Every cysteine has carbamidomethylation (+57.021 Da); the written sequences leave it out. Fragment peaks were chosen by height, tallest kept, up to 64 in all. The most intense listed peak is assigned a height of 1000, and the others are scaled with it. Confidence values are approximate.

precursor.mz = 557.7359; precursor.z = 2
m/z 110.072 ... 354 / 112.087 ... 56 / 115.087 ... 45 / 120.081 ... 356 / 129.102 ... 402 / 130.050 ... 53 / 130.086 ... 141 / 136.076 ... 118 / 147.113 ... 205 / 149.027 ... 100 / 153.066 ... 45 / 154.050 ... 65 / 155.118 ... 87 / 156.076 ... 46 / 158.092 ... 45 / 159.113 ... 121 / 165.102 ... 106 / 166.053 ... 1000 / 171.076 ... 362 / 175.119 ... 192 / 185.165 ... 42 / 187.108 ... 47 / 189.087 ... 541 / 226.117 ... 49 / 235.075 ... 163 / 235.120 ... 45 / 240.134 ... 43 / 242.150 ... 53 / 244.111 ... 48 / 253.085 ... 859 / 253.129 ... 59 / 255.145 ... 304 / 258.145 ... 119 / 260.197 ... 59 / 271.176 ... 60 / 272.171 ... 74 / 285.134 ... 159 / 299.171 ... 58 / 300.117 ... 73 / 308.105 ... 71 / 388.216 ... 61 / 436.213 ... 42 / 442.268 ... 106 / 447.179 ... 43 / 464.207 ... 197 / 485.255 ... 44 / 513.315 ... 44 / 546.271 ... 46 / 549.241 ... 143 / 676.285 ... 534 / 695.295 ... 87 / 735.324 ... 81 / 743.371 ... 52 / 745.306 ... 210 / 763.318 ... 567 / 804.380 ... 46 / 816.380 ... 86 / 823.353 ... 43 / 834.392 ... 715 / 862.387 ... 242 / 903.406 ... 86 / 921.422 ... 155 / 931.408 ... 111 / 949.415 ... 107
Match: FCRPDSVSM[+15.9949]
ID confidence: 0.99
Close rivals: none found
Precursor mass error: -1.0 ppm
Cleavages seen: 6 of 8
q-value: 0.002
Residues whose order the peaks leave open: F1-C2, P4-D5
Matched peaks:
- y_1, 166.053
- y_2, 253.085
- a_7, 834.392
- b_6, 763.318
- y_2-CH4SO, 189.087
- b_5, 676.285
- immonium F, 120.081
- b_7, 862.387
- b_6-H2O, 745.306
- b_3, 464.207
- y_2-H2O, 235.075
- a_8, 921.422
- internal SV-CO, 159.113
- b_8-H2O, 931.408
- b_8, 949.415
- a_6, 735.324
- internal PDS, 300.117
- b_2, 308.105
- immonium R-NH3, 112.087
- y_7-CH4SO, 743.371
- internal SV, 187.108
- b_3-NH3, 447.179
- a_3, 436.213

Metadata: Species in the dataset: Spodoptera frugiperda and Trichoplusia ni. The sample: strain: Sf21; material: cells; extract: tryptic peptides, high pH reversed-phase prefractionated; method: MaxQuant Andromeda peak list, HCD FTMS. Proteins were proteolysed with trypsin. Note that fragments of known charge are reported as if singly charged.